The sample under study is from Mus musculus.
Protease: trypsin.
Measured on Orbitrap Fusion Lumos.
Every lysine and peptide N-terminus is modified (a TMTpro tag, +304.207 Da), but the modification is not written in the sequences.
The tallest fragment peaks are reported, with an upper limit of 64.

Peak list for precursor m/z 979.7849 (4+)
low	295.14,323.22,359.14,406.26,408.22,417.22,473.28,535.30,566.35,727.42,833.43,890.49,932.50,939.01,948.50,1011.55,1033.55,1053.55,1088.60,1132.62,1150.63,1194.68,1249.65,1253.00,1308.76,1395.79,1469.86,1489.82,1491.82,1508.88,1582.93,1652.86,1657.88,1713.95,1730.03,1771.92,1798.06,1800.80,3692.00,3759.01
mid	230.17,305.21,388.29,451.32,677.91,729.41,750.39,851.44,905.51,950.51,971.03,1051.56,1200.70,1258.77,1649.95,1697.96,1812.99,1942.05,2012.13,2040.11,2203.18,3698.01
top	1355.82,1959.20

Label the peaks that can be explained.
451.32 = y1, 566.35 = y2, 729.41 = y3, 1258.77 = y5, 1355.82 = y6, 1469.86 = y7, 1713.95 = y9, 939.01 = y10 2+, 406.26 = b1, 535.30 = b2, 750.39 = b5, 851.44 = b6, 950.51 = b7, 1051.56 = b8, 1150.63 = b9, 1582.93 = b10, 1697.96 = b11, 1812.99 = b12, 971.03 = b13 2+, 2040.11 = b14, 2203.18 = b15, 1649.95 = y9-CH4SO, 833.43 = b6-H2O, 932.50 = b7-H2O, 1033.55 = b8-H2O, 1132.62 = b9-H2O, 1011.55 = b14-H2O 2+, 2012.13 = a14, 359.14 = internal-PM(+15.99)N, 905.51 = internal-PPKYD, 305.21 = cleaved tag

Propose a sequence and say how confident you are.
TEGGTTVTVKDDQVYPM(+15.99)NPPKYDK
Confidence: 99%

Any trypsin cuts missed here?
Cleavage did not occur after K10 and K21; the total is 2.